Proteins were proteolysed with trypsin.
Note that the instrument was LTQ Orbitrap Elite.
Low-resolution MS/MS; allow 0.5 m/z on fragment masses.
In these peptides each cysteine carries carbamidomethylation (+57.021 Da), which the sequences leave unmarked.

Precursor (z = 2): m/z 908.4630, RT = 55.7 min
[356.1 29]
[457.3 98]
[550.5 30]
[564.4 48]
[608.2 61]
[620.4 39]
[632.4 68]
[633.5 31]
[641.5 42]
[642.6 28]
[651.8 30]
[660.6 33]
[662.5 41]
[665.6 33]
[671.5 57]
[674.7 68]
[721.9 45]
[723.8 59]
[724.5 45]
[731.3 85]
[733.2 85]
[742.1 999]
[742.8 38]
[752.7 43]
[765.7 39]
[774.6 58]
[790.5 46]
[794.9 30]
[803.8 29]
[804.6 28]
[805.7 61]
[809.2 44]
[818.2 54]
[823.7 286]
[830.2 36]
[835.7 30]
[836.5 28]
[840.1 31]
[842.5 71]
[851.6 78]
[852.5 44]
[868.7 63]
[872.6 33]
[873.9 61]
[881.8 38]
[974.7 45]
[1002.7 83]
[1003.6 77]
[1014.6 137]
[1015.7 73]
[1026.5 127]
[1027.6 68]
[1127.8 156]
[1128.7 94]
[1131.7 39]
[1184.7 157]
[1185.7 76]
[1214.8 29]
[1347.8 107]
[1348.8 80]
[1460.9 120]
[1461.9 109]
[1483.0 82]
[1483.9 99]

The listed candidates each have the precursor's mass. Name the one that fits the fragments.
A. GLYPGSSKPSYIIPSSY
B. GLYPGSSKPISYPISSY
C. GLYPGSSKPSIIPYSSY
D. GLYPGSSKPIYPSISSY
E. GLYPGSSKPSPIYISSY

E, sequence GLYPGSSKPSPIYISSY.

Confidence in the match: 0.99
Interpreted peaks: y3 +SSY at 356.1, y5 +YI at 632.4, y7 +PI at 842.5, y9 +PS at 1026.5, y14 at 1483.0, y14++ at 742.1, y15++ +Y at 823.7, b7 at 662.5, b8 +K at 790.5, b10 +PS at 974.7, b12 +PI at 1184.7, b13 +Y at 1347.8, b14 +I at 1460.9, b14++ at 731.3, y14-H2O++ at 733.2, y5 isotope at 633.5, y9 isotope at 1027.6, b12 isotope at 1185.7, b13 isotope at 1348.8, b14 isotope at 1461.9